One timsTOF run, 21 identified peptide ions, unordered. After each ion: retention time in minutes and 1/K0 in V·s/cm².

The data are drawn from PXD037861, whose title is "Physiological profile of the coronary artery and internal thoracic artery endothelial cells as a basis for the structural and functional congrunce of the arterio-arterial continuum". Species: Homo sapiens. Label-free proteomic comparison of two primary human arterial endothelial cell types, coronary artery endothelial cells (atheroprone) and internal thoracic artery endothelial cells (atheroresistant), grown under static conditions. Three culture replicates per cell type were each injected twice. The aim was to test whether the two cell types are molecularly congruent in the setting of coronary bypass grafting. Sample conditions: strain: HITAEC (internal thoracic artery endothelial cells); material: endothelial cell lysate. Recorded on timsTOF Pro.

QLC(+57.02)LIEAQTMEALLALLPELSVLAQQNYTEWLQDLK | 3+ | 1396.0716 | 48.1 min | 1.257
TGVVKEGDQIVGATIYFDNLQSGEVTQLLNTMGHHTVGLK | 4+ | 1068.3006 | 41.7 min | 1.198
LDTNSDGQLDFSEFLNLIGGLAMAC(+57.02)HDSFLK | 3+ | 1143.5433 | 47.2 min | 1.230
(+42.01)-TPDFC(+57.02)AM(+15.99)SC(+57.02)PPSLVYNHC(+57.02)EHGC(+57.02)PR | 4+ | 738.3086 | 16.4 min | 0.951
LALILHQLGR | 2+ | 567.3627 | 23.6 min | 0.926
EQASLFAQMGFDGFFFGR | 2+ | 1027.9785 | 46.0 min | 1.190
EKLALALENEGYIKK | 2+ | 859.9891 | 25.1 min | 1.118
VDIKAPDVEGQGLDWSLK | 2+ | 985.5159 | 29.2 min | 1.183
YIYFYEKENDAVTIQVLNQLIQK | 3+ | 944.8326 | 40.9 min | 1.155
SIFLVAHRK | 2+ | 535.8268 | 11.8 min | 0.893
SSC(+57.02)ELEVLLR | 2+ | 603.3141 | 27.5 min | 0.915
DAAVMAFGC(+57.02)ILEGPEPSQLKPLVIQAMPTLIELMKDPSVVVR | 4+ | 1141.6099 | 47.0 min | 1.264
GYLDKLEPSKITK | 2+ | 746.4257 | 18.2 min | 1.044
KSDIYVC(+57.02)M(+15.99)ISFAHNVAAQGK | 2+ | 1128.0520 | 28.9 min | 1.262
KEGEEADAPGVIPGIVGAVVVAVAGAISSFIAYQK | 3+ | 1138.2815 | 48.8 min | 1.122
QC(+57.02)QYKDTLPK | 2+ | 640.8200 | 9.3 min | 0.951
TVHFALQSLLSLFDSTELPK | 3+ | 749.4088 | 46.8 min | 0.962
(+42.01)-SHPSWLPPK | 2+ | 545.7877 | 18.6 min | 0.877
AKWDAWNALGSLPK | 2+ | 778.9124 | 30.5 min | 1.061
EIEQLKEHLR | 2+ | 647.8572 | 12.0 min | 0.970
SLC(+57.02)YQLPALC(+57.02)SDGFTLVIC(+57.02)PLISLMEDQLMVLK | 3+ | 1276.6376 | 47.8 min | 1.218